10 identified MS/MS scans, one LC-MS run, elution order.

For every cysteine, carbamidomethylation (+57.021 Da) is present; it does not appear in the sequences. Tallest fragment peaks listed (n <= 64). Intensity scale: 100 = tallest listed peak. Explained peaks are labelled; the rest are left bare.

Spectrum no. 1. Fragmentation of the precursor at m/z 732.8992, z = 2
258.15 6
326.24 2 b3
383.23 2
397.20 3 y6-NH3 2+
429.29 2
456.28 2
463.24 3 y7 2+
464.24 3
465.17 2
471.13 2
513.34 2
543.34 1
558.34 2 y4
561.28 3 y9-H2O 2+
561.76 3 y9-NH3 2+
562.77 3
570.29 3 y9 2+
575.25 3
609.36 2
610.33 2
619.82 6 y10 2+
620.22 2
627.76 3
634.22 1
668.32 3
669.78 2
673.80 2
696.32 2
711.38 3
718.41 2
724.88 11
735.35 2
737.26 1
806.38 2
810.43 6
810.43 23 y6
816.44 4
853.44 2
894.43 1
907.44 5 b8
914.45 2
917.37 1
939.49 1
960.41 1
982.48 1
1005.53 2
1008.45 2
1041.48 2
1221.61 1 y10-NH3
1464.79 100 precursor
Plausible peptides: {"ILVVDDHDINRR": 0.90}
Mass error: -0.4 ppm; Protein match: histidine kinase (CCNA_01777, A0A0H3C7D7); Protein's organism: Caulobacter vibrioides

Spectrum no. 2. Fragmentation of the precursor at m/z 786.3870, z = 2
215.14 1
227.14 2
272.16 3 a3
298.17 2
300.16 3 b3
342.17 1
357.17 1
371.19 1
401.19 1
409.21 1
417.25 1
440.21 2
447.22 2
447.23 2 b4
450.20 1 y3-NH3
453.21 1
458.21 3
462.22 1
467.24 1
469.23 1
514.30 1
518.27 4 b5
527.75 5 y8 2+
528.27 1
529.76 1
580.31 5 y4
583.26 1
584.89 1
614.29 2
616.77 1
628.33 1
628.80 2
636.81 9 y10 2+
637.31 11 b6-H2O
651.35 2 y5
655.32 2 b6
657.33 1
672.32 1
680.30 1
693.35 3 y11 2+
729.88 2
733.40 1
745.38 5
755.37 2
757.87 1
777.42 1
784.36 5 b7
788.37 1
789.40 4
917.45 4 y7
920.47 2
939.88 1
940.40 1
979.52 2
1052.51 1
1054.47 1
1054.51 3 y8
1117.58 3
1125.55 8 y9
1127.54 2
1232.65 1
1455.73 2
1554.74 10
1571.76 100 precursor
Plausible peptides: {"DAIFAHEHALYER": 0.99}
Mass error: +4.2 ppm; Protein match: Cysteine desulfurase (CCNA_01936, A0A0H3CAQ0); Protein's organism: Caulobacter vibrioides

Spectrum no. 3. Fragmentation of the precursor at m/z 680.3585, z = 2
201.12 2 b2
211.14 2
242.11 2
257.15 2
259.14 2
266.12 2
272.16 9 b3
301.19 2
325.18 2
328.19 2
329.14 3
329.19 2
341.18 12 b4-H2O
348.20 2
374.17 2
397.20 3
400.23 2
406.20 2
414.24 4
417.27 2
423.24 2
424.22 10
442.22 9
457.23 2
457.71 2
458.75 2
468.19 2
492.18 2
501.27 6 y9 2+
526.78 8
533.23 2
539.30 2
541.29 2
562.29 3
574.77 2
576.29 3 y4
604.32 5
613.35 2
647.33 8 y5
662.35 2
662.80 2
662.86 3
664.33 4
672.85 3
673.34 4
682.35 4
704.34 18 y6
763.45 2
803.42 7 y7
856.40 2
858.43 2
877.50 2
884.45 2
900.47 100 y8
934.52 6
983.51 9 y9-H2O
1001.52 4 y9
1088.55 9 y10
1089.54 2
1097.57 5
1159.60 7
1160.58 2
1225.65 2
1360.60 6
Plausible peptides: {"SIASTPVGACLQR": 0.99}
Mass error: +3.5 ppm; Protein match: Beta-xylanase (CCNA_03137, A0A0H3CBI1); Protein's organism: Caulobacter vibrioides

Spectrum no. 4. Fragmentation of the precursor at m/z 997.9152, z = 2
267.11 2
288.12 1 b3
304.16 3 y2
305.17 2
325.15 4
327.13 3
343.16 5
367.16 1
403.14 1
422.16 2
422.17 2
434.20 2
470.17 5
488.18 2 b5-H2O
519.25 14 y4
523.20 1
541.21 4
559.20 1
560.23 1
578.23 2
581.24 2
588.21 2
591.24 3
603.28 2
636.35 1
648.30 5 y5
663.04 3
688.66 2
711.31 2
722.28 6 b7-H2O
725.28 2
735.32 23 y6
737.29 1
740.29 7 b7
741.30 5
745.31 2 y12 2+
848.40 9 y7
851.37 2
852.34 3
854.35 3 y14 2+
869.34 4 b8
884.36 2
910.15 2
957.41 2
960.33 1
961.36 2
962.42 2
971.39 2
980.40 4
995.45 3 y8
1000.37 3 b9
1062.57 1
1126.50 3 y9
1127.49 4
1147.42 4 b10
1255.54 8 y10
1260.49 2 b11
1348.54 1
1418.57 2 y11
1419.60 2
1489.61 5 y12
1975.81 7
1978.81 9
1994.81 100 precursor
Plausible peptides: {"ETGMSAYEMM(+15.99)LSESQER": 0.95}
Mass error: +4.6 ppm; Protein match: Phosphoribosylformylglycinamidine synthase subunit PurL (purL, Q9A5F0); Protein's organism: Caulobacter vibrioides

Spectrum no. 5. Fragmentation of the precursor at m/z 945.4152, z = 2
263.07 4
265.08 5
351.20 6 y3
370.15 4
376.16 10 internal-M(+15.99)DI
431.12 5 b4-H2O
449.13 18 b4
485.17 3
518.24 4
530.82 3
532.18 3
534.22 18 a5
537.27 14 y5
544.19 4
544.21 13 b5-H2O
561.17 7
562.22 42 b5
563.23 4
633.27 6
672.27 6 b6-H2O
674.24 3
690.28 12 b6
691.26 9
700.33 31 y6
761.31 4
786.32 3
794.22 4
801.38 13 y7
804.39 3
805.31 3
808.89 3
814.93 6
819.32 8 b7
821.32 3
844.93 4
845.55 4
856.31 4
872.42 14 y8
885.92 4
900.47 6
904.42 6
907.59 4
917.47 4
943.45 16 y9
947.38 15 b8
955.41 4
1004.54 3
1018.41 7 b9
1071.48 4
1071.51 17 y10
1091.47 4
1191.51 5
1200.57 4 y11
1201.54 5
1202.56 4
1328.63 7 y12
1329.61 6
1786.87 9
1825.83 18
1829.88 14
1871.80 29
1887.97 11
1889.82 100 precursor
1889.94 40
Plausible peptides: {"GEM(+15.99)DIQEQAATYDAFGK": 0.99}
Mass error: +0.5 ppm; Protein match: Aa3 type cytochrome c oxidase subunit IV-related protein (CCNA_03415, A0A0H3CD18); Protein's organism: Caulobacter vibrioides

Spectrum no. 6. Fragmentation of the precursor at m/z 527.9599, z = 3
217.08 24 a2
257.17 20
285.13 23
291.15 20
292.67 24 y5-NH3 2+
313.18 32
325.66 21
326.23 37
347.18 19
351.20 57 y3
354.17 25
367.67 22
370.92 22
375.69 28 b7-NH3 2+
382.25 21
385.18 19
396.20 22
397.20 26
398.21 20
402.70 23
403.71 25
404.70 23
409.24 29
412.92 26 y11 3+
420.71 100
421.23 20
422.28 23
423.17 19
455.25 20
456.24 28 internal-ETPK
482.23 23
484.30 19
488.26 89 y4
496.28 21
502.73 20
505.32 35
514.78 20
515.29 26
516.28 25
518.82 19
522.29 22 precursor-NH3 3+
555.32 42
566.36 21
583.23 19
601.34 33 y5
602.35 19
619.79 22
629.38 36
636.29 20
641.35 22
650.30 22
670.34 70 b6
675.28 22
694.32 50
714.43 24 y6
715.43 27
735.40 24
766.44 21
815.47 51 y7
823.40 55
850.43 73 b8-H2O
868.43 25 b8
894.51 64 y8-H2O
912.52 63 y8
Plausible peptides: {"DETPKVPTILHFGK": 0.90}
Mass error: +1.0 ppm; Protein match: Carboxymethylenebutenolidase (CCNA_00510, A0A0H3C5K6); Protein's organism: Caulobacter vibrioides

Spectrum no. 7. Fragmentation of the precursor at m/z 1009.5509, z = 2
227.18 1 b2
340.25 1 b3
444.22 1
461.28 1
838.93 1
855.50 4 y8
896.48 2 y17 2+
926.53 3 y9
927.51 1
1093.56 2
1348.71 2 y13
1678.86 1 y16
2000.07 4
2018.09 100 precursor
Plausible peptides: {"ILLTNDDGIHAPGLQALEK": 0.90}
Mass error: +1.4 ppm; Protein match: 5'-nucleotidase SurE (surE, B8GX52); Protein's organism: Caulobacter vibrioides

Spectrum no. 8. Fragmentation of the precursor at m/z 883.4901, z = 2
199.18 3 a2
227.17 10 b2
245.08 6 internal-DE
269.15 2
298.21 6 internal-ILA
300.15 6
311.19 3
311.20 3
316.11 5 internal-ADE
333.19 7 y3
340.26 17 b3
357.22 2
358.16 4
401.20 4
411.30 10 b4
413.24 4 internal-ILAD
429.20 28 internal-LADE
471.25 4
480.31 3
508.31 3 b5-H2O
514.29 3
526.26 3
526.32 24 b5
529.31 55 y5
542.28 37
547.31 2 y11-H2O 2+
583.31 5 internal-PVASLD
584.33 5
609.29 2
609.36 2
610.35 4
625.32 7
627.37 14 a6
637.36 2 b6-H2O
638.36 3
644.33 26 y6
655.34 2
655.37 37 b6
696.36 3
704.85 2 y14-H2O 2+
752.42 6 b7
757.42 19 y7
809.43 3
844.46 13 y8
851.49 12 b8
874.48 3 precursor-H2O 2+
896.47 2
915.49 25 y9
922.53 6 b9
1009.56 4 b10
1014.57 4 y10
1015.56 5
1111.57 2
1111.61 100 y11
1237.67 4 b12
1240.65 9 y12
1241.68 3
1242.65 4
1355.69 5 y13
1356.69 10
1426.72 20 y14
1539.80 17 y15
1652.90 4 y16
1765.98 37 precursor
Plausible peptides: {"IILADEPVASLDPVSAR": 0.99}
Mass error: +2.0 ppm; Protein match: Phosphonates import ATP-binding protein PhnC (phnC, Q9AB70); Protein's organism: Caulobacter vibrioides

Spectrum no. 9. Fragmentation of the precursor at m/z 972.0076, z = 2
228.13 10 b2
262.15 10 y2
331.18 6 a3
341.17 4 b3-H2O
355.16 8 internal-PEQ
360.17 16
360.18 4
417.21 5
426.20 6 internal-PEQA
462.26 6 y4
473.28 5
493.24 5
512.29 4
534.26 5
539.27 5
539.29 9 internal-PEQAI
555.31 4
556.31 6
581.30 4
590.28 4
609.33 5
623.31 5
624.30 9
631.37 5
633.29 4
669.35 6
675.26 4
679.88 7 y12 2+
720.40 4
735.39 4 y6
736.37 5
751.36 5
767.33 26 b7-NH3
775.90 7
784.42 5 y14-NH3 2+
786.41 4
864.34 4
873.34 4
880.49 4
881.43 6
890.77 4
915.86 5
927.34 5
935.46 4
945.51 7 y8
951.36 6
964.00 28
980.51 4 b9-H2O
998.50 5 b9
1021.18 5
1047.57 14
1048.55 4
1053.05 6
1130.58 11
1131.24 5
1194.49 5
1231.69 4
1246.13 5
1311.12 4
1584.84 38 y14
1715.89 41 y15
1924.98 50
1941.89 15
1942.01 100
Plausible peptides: {"QVMPEQAITPISWTVSR": 0.90}
Mass error: +1.2 ppm; Protein match: 2'-5' RNA ligase family protein (CCNA_01713, A0A0H3C8S8); Protein's organism: Caulobacter vibrioides

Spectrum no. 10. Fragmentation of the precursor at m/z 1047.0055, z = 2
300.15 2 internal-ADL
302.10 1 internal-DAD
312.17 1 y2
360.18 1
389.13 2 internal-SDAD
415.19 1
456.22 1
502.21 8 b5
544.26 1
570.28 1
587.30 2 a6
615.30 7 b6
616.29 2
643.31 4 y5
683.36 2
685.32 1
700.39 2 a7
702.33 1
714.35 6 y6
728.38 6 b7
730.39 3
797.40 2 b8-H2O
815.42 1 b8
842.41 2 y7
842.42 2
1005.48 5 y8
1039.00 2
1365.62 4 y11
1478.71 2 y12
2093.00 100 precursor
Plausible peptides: {"LSDADLISCLYQATTEHR": 0.99}
Mass error: +3.3 ppm; Protein match: DUF2336 domain-containing protein (CCNA_00997, A0A0H3C584); Protein's organism: Caulobacter vibrioides

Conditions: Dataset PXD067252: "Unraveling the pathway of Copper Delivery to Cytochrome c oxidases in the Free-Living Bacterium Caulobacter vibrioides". The sample was obtained from Caulobacter vibrioides NA1000. Sample details: strain: NA1000; material: whole cells. The proteins were cleaved with trypsin. The data come from timsTOF Pro.